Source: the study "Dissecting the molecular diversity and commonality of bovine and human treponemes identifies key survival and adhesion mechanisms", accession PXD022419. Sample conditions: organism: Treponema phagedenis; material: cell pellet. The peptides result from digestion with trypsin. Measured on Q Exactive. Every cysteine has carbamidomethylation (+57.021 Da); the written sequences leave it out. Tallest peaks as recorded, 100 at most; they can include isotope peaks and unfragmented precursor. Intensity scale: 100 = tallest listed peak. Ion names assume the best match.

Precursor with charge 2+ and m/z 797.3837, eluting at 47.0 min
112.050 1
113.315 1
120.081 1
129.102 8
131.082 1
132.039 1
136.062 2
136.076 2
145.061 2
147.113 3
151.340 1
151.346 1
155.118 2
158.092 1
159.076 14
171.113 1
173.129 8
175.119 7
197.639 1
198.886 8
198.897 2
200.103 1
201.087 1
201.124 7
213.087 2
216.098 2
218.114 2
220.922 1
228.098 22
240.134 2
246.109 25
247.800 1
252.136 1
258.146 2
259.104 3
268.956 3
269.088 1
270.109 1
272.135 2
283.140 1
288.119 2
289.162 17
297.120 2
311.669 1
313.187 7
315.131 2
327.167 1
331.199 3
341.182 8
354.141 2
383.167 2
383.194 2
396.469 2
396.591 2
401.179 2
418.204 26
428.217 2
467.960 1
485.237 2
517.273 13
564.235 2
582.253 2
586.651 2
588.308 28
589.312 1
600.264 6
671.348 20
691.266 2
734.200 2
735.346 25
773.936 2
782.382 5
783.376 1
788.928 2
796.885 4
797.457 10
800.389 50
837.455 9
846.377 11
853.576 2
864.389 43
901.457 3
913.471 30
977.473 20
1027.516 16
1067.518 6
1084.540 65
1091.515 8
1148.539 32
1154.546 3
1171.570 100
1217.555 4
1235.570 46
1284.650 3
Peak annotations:
a2	131.082
internal GS	145.061
y1-NH3	158.092
b2	159.076
internal AV	171.113
internal SL-CO	173.129
y1	175.119
internal SL	201.124
a3	218.114
b3-H2O	228.098
internal GSL-H2O	240.134
b3	246.109
internal GSL	258.146
internal SGN	259.104
y2-NH3	272.135
y2	289.162
b4-H2O	341.182
y3-NH3	401.179
y3	418.204
b5-H2O	428.217
b6-H2O	485.237
y4	517.273
y5	588.308
y5 isotope	589.312
b7-NH3	600.264
y6-CH4SO	671.348
y6	735.346
y7-CH4SO	800.389
y7-H2O	846.377
y7	864.389
y8-CH4SO	913.471
y8	977.473
y9-CH4SO	1027.516
y10-CH4SO	1084.540
y9	1091.515
y10	1148.539
y11-CH4SO	1171.570
y11-H2O	1217.555
y11	1235.570
y12-CH4SO	1284.650
Shortlist:
1) TGSLSGNIEM[Oxidation]AVENR | near certain
PTMs: oxidation on M10
Formula: C63H108N20O26S
Precursor error: +4.0 ppm
Bond coverage: 13 of 14
Neutral mass: 1592.753 Da
Residues whose order the peaks leave open: T1-G2